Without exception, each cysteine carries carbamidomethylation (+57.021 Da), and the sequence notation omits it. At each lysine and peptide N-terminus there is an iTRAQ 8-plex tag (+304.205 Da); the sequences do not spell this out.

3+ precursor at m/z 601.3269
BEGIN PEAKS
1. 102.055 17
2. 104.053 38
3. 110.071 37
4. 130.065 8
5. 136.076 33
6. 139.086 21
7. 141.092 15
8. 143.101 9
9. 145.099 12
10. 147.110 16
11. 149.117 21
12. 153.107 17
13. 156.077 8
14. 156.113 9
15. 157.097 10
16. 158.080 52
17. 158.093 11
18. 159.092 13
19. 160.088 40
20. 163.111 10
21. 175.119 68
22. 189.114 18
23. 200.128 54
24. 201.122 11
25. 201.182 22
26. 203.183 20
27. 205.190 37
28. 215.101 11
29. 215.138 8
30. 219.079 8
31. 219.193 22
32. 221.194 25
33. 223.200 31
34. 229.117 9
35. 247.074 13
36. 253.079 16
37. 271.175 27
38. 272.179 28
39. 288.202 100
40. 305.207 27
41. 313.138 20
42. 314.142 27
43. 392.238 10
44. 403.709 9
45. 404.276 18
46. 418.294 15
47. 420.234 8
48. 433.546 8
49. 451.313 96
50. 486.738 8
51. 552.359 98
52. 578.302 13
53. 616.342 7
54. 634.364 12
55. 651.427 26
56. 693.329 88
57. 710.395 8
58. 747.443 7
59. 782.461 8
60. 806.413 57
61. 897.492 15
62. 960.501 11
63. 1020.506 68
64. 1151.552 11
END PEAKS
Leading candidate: SADDLVDMVTK, probability 0.99
PTMs: only the fixed ones
Elemental formula: C63[13C]14H132N18[15N]2O26S
Calculated mass: 1800.9753 Da
Backbone bonds with an ion: 9 of 10
Source protein: Spz1 (G5CJW3)
Species: Penaeus vannamei
Specificity: one end was not made by the enzyme
Order not shown by the fragments: A2-D3
Fragment assignments:
ion	m/z
immonium M	104.053
intact tag	305.207
b(1)	392.238
y(1)	451.313
y(2)	552.359
b(3)	578.302
y(3)	651.427
b(4)	693.329
y(4)	782.461
b(5)	806.413
y(5)	897.492
b(7)	1020.506
b(8)	1151.552

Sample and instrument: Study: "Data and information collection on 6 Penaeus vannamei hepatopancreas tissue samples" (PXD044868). Sampled organism(s): Penaeus vannamei. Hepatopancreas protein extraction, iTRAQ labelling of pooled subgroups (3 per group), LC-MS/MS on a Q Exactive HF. Conditions of this sample: material: hepatopancreas; treatment: white spot syndrome virus infection; time: 12 h post infection. The sample was digested using trypsin. Acquisition instrument: Q Exactive HF.